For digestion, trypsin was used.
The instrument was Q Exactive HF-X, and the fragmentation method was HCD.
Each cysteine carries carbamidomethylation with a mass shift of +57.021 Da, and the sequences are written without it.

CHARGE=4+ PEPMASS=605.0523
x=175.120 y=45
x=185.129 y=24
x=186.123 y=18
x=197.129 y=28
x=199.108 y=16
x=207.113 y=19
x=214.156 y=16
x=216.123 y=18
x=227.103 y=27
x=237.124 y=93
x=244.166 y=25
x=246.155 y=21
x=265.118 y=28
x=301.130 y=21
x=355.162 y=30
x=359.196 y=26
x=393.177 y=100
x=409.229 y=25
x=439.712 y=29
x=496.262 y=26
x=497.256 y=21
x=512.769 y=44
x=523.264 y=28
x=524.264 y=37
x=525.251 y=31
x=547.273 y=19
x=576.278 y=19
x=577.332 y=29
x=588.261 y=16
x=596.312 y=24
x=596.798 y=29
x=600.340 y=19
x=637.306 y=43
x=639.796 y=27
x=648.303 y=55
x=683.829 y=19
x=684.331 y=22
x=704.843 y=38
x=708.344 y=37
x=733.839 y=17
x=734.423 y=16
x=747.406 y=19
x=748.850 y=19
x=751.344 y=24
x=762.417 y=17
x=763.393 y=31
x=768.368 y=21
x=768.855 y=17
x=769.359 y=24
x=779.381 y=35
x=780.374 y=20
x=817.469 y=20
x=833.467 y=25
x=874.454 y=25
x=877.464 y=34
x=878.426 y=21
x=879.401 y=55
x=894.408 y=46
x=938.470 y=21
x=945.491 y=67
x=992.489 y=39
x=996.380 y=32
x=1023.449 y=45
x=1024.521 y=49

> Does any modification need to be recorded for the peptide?
Modifications to report: none.

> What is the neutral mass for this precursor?
Using (m/z − 1.00728) × 4, the mass is 2416.180 Da.

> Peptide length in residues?
It has 21 residues.

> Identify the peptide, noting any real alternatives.
QLYHPEQIISGKEDAANNYAR
Confidence: almost certain

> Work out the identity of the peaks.
y1 = 175.120; internal GK = 186.123; internal PE-CO = 199.108; a2 = 214.156; internal PE = 227.103; y2 = 246.155; internal YH = 301.130; internal PEQ = 355.162; b7-H2O^2 = 439.712; y4 = 523.264; b4-H2O = 524.264; b4-NH3 = 525.251; y10^2 = 576.278; b10-H2O^2 = 596.312; b10-NH3^2 = 596.798; y5 = 637.306; y12-NH3^2 = 639.796; y12^2 = 648.303; y13^2 = 704.843; y6 = 708.344; b6-NH3 = 751.344; b6 = 768.368; y7 = 779.381; b7-NH3 = 879.401; y8 = 894.408; y17^2 = 938.470; b8-NH3 = 992.489; y9 = 1023.449

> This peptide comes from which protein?
Tubulin alpha chain (TUA, D8LPR8), residues 85 to 105.

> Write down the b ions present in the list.
b6.

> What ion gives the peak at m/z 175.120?
Peak m/z 175.120 -> y1: the last residue (R), charge 1+.

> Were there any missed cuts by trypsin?
Uncut after K12; total 1.